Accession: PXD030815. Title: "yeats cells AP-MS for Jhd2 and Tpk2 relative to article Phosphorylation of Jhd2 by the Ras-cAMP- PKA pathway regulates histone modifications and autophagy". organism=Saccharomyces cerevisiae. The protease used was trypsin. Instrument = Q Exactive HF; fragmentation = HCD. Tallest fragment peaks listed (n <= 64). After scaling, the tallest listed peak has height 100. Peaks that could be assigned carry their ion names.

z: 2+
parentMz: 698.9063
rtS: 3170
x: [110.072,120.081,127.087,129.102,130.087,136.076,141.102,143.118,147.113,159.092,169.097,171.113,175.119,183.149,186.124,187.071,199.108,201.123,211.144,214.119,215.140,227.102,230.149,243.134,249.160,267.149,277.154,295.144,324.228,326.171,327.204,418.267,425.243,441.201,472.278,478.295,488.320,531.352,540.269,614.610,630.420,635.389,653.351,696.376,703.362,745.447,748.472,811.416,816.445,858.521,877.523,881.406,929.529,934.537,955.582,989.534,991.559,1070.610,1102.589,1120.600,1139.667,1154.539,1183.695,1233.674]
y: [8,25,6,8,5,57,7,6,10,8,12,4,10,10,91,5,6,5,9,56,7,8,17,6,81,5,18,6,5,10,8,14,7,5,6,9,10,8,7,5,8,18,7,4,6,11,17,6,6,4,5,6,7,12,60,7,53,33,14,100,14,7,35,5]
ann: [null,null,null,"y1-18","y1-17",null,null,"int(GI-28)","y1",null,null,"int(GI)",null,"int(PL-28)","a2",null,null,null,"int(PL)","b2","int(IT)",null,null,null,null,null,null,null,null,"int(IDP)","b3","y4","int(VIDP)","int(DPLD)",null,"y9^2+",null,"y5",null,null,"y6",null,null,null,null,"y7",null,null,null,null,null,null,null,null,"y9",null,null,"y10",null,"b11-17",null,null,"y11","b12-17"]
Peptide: NVIDPLDVITGIK
Match confidence: 0.99
Competing matches: n/a
Modifications: none; Precursor error: +0.5 ppm; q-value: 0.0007; From protein: Valine--tRNA ligase, mitochondrial (VAS1, P07806); Taxon: Saccharomyces cerevisiae; Measured neutral mass: 1395.798 Da; Residues the ladder does not order: N1-V2, P5-L6, T10-I12